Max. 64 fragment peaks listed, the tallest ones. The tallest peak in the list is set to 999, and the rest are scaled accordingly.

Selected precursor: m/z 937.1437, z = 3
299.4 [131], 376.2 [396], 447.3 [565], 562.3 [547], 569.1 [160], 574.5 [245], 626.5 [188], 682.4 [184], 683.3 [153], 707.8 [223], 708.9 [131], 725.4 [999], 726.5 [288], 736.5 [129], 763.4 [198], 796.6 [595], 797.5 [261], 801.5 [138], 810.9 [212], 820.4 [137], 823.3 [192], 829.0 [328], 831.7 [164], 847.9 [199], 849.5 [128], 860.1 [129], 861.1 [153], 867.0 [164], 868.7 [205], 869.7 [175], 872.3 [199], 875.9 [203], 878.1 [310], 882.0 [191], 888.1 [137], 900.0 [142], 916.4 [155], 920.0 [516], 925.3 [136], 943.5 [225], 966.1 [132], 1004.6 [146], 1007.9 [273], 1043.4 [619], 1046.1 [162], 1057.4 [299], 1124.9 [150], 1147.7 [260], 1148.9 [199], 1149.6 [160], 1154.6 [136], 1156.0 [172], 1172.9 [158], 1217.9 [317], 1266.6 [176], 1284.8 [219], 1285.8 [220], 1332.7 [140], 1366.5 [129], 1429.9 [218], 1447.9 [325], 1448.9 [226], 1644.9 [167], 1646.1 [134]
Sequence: NTIAIIADETELYSQGFFAYDAK[+229.1629] (high)
Molecular formula: C126[13C]4H194N27[15N]O41; Monoisotopic mass: 2808.4061 Da; Precursor mass error: +1.1 ppm; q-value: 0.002; Protein match: Pyruvate:ferredoxin oxidoreductase (PAPYR_12211, A0ABQ8U3W5); Observed mass: 2808.409 Da
Labelled peaks:
mz,ion
376.2,y1
447.3,y2
562.3,y3
574.5,y8 2+
626.5,b6
725.4,y4
726.5,y4 iso1
763.4,y11 2+
796.6,y5
797.5,y5 iso1
810.9,y12-H2O 2+
943.5,y6
1007.9,b18 2+
1043.4,b19 2+
1057.4,y16 2+
1147.7,y8
1154.6,b11-NH3
1217.9,b22 2+
1284.8,b12
1285.8,b12 iso1

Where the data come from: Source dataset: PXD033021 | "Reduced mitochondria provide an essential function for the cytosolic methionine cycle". Sample from Paratrimastix pyriformis. Sample conditions: material: cells; tmt channels: differential centrifugation subcellular fractions (LOPIT). enzyme=trypsin. Instrument: Orbitrap Fusion, CID. Expect fragment mass errors of up to 0.5 m/z.